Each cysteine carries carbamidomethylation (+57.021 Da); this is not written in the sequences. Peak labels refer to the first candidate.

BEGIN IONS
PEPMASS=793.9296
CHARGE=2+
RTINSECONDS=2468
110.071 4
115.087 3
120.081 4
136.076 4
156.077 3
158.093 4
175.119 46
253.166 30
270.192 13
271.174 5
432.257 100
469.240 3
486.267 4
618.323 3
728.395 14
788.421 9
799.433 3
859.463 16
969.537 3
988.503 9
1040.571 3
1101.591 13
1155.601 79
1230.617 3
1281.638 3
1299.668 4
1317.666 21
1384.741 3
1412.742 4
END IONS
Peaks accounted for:
y1 +R	175.12
y4 +GSI	432.26
y6 +AD	618.32
y8 +GI	788.42
y9 +A	859.46
y10 +E	988.50
y11 +I	1101.59
y13 +SE	1317.67
b2 +LR	270.19
b4 +SE	486.27
b6 +IE	728.40
b7 +A	799.43
b9 +GI	969.54
b10 +A	1040.57
b11 +D	1155.60
b14 +GSI	1412.74
y1-17	158.09
y2-17	271.17
b2-17	253.17
b4-17	469.24
b13-18	1281.64
a14	1384.74
What it could be:
#1 LRSEIEAGIADGSIR	firm, 99%
Elemental formula: C66H115N21O24
Monoisotopic mass: 1585.8424 Da
Share of listed intensity explained: 94%
Bonds covered: 9 of 14
Measured neutral mass: 1585.845 Da
Order taken from the database: L1-R2, S3-E4, G8-I9, G12-I14

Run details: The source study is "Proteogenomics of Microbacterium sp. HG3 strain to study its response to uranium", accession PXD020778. The sample material stems from Microbacterium sp. Recorded for this sample: strain: HG3. The digest was prepared with trypsin. The mass spectrometer used for acquisition was Q Exactive HF.